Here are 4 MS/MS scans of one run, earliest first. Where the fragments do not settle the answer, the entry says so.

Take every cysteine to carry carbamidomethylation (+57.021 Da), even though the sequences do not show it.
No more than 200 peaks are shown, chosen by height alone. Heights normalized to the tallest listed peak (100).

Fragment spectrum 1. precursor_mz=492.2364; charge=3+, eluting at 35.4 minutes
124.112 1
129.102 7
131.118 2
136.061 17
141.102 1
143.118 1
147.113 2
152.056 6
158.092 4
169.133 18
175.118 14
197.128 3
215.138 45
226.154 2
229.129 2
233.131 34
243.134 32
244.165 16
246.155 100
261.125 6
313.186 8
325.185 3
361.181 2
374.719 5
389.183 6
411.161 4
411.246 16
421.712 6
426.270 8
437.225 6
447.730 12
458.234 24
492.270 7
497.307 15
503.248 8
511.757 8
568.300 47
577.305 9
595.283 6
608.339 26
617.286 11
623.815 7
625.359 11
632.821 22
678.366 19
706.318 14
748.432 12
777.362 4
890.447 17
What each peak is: none
Call: unknown

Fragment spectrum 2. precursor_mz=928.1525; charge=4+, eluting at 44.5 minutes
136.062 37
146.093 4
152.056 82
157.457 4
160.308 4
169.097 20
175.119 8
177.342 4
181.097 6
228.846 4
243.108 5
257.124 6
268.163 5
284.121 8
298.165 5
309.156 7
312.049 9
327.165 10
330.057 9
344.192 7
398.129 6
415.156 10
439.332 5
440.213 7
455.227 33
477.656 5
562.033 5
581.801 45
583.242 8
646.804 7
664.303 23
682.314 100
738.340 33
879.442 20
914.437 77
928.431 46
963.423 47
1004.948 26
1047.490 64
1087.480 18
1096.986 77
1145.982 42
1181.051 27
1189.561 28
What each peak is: y1 +R (175.12) | y10++ (581.80) | y16++ (963.42) | y19++ +PST[Phospho] (1145.98) | b3 +GGQ (243.11) | b5 +GD (415.16) | b7 +PA (583.24) | b8 +V (682.31) | y16-H3PO4++ (914.44) | y17-H3PO4++ (1004.95) | y19-H3PO4++ (1096.99) | b5-NH3 (398.13) | b8-H2O (664.30) | int. PA (169.10) | int. QQ (257.12) | int. PAV (268.16) | int. PTQ-H2O (309.16) | int. PTQ (327.17) | int. PTQQ (455.23)
Call: GGQGDPAVPTQQPADPST[Phospho]PEQQNS[Phospho]PSGSEQFVRR (confidence 0.90)

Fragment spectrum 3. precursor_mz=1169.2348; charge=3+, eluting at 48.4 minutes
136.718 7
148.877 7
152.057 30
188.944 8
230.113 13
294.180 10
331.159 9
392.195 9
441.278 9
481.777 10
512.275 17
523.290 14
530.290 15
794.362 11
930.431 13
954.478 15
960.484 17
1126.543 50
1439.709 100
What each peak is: y2 +FK (294.18) | y5 +AAS (523.29) | y8 +YED (930.43) | y10 +PV (1126.54) | b5 (530.29) | y27-H3PO4++ (1439.71) | b5-H2O (512.28) | int. TQ (230.11) | int. TQT (331.16)
Call: AKTQTPPVSPAPQPTEERLPSS[Phospho]PVYEDAASFK (confidence 0.25); alternatively AKTQTPPVS[Phospho]PAPQPTEERLPSSPVYEDAASFK (confidence 0.20)
The site of the modification is ambiguous.

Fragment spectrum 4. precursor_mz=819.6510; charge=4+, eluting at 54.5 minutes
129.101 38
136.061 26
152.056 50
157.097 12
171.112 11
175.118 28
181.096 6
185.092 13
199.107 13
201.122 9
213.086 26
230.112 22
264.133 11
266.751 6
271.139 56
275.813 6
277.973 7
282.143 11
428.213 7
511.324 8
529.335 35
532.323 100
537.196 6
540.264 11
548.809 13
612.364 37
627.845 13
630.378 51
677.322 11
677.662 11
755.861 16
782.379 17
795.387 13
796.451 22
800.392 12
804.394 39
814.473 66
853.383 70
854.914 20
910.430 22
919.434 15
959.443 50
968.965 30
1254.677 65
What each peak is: y1 +R (175.12) | y4 +PLF (532.32) | y14++ (853.38) | b5 (529.34) | b6 +T (630.38) | b8 +PS (814.47) | y13-H3PO4++ (755.86) | y14-H3PO4++ (804.39) | y15-H3PO4++ (854.91) | y16-H3PO4++ (919.43) | y17-H3PO4++ (968.97) | b5-H2O (511.32) | b6-H2O (612.36) | b8-H2O (796.45) | int. PS-CO (157.10) | int. TP-CO (171.11) | int. TP-H2O (181.10) | int. PS (185.09) | int. TP (199.11) | int. TV (201.12) | int. PD (213.09) | int. TQ (230.11) | int. PSP-H2O (264.13) | int. PSP (282.14) | int. PTTQ (428.21) | int. PDLVD (540.26) | int. PDLVDH (677.32)
Call: KTVSLTPSPTTQVETPDLVDHDNTS[Phospho]PLFR (confidence 0.80); alternatively KTVSLTPSPTTQVETPDLVDHDNT[Phospho]SPLFR (confidence 0.10)
The site of the modification is ambiguous.

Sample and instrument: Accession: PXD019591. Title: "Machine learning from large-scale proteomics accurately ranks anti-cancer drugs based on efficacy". Species of origin: Homo sapiens. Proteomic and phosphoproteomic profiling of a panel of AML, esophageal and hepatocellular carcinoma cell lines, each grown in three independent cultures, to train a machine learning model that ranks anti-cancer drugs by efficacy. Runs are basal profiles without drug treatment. Experimental condition: material: cancer cell line. Cleavage enzyme: trypsin. Acquisition instrument: Q Exactive Plus.